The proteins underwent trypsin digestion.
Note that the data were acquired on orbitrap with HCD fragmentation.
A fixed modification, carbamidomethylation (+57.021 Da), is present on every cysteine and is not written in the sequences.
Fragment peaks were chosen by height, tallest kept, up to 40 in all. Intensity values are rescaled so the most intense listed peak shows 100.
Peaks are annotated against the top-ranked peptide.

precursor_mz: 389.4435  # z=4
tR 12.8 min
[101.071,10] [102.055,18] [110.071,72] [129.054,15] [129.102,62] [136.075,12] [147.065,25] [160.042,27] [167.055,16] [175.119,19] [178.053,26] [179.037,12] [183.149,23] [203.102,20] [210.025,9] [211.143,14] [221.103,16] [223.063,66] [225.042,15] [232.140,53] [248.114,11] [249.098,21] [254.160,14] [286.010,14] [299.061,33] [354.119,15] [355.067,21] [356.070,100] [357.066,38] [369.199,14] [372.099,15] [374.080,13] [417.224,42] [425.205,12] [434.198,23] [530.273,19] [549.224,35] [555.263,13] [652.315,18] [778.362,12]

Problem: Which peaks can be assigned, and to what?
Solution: y1 +R at 175.119, y2 +G at 232.140, y4 +SD at 434.198, y5 +D at 549.224, y7 +TK at 778.362, y8²⁺ +A at 425.205, y10²⁺ +PL at 530.273, a2 at 203.102, Imm-Q at 101.071, Imm-E at 102.055, Imm-H at 110.071

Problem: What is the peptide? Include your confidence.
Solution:
#1 TEQHPLATKDSDGR 99%

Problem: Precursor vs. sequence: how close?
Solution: Calc. m/z 389.4431, error +1.0 ppm.

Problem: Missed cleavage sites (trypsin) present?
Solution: The count is 1, after K9.

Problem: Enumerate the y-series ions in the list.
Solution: y1, y2, y4, y5, y7, y8 and y10.